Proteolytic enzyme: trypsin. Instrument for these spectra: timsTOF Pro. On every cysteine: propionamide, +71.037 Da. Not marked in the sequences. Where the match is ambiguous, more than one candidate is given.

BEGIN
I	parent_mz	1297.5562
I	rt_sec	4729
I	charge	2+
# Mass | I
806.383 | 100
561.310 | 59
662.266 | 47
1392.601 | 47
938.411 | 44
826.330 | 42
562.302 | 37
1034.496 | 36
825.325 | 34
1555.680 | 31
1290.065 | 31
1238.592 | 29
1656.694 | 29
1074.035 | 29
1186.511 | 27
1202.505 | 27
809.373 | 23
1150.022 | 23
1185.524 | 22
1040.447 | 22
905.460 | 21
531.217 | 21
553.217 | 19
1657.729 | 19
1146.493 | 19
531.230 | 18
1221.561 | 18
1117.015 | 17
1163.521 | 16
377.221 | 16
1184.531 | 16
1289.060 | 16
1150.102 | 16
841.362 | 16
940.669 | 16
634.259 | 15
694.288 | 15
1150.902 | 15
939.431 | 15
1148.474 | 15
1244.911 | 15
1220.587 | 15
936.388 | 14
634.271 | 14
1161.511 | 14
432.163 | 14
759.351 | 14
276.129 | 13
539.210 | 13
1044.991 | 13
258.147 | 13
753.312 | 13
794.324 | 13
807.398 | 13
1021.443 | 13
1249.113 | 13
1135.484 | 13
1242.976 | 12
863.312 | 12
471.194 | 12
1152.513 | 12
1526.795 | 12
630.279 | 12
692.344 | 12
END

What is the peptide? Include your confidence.
VCQEMYLTYGDGEEVGGMWVEK
Reliability: 90%

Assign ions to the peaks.
y4 at 561.310 | y5 at 692.344 | y7 at 806.383 | y8 at 905.460 | y9 at 1034.496 | y10 at 1163.521 | y13 at 1392.601 | y14 at 1555.680 | y15 at 1656.694 | b4 at 531.217 | b5 at 662.266 | b6 at 825.325 | b7 at 938.411 | b9 at 1202.505 | y2-H2O at 258.147 | y10-NH3 at 1146.493 | y20-NH3^2+ at 1152.513 | b8-H2O at 1021.443 | b9-H2O at 1184.531 | a5 at 634.271 | precursor-NH3^2+ at 1289.060

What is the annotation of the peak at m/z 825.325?
m/z 825.325 is due to b6, that is, the first 6 residues (VCQEMY), charge 1+.

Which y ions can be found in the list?
y4, y5, y7, y8, y9, y10, y13, y14 and y15.

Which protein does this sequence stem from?
Cytoplasmic dynein 1 heavy chain 1 (DYNC1H1, Q14204), residues 2185 to 2206.

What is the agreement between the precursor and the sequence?
The computed m/z is 1297.5660; the error is therefore -7.6 ppm.